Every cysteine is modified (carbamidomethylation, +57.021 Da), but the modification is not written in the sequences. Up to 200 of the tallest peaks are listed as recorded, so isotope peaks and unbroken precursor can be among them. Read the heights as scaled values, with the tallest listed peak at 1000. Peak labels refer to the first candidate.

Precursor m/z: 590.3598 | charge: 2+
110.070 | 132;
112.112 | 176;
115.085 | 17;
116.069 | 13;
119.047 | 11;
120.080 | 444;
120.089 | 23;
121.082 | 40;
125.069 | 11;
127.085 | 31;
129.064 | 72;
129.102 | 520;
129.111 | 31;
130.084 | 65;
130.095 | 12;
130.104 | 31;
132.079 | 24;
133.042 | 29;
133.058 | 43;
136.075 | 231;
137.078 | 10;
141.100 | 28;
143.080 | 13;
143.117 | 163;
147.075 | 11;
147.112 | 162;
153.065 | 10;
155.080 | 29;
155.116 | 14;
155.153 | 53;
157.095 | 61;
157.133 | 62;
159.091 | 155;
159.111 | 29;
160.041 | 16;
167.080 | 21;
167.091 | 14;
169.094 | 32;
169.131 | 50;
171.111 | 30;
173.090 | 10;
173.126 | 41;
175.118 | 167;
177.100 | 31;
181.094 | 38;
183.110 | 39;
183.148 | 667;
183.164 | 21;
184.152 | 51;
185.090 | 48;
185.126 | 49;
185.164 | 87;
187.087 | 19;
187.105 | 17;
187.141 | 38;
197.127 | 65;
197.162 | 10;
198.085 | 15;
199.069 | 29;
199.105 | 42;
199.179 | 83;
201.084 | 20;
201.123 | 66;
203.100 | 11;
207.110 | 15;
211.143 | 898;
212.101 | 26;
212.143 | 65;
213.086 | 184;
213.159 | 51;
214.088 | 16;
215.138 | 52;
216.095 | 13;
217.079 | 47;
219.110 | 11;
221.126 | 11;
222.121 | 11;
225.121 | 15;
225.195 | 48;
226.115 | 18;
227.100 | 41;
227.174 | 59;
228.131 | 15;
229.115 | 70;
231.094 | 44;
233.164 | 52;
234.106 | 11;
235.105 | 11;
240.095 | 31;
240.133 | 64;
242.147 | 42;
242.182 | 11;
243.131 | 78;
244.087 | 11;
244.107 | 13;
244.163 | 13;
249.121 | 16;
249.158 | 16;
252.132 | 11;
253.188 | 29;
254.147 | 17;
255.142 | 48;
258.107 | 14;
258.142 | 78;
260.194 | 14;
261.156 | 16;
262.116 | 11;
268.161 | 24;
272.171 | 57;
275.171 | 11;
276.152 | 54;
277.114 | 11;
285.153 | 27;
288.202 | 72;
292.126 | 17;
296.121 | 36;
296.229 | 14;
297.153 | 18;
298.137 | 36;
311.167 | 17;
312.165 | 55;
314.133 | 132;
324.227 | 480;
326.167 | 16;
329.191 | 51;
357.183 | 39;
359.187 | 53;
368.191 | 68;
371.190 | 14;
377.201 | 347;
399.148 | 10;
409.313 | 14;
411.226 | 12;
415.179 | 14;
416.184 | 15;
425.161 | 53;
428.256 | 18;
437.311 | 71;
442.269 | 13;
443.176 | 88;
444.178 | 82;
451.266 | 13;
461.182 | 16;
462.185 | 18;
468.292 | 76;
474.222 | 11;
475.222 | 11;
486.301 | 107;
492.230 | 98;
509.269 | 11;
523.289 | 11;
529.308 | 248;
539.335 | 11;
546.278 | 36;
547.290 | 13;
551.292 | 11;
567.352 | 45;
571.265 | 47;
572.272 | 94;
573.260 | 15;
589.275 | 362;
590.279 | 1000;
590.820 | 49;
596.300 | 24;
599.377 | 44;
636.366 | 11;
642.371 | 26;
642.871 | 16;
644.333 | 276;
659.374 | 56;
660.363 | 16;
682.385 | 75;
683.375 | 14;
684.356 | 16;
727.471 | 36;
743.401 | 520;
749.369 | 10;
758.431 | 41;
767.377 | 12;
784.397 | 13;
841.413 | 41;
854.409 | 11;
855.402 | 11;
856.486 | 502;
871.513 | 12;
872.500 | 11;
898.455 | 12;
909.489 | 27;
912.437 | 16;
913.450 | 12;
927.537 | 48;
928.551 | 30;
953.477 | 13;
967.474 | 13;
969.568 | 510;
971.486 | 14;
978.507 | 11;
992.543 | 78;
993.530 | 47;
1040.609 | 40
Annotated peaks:
112.112: a1+
127.085: int GP-CO
129.102: int VG-CO
155.080: int GP
157.095: int VG
157.133: int AL-CO
173.126: int TV-CO
175.118: y1+
183.110: int TV-H2O
183.148: a2+
184.152: a2+ M+1
185.126: int AL
185.164: int LV-CO
199.069: int DT-H2O
199.179: int LL-CO
201.123: int TV
211.143: b2+
213.159: int LV
217.079: int DT
227.174: int LL
240.133: int TVG-H2O
254.147: int VGP
255.142: y2-NH3+
258.142: int TVG
272.171: y2+
296.229: a3+
312.165: y3-NH3+
324.227: b3+
329.191: y3+
409.313: a4+
428.256: y4+
437.311: b4+
529.308: y5+
644.333: y6+
743.401: y7+
856.486: y8+
969.568: y9+
1040.609: y10+
Proposed peptide: [Delta:H(2)C(2)]-LALLVDTVGPR 0.85
Theoretical neutral mass: 1178.7023 Da
Precursor error: +2.3 ppm
Intensity explained: 45%
Bond coverage: 10 of 10
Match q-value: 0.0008
Measured neutral mass: 1178.705 Da

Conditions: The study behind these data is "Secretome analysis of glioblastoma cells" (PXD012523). The biological source of the sample is Homo sapiens. Sample conditions: strain: LN308 glioblastoma cell line; material: conditioned medium (secretome); medium: serum-free DMEM; extract: ethanol-precipitated proteins, tryptic digest. enzyme=trypsin. MS instrument: Q Exactive.